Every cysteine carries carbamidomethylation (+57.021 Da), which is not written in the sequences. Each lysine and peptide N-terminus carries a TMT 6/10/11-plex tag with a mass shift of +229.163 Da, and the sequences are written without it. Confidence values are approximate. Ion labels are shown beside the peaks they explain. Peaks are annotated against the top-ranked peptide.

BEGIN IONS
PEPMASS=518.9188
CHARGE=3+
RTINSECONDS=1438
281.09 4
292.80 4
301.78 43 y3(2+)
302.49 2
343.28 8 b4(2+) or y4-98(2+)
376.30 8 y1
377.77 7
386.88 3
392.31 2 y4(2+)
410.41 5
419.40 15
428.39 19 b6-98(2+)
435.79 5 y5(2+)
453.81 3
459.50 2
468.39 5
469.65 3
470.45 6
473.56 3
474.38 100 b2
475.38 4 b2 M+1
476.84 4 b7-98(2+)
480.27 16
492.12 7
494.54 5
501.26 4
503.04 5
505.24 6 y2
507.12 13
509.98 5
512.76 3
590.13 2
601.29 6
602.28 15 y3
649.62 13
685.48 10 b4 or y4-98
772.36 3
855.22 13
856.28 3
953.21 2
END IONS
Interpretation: DEPNST[Phospho]PEK - medium; else DEPNS[Phospho]TPEK - very low
Measured neutral mass: 1553.735 Da

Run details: Origin (species): Homo sapiens. Nuclear/cytosolic fractionation; LysC/trypsin digestion, TMT labelling and pooling, Fe-NTA phosphopeptide enrichment, high-pH reversed-phase fractionation (6 fractions); nanoLC on Accucore150 C18, Orbitrap Fusion Lumos, SPS-MS3 TMT. The sample: strain: HEK293T; material: cells; extract: phosphopeptide enrichment (Fe-NTA); fraction: 1. Digested with trypsin. MS2 spectra: CID, acquired on Orbitrap Fusion Lumos. Fragment tolerance: 0.5 m/z.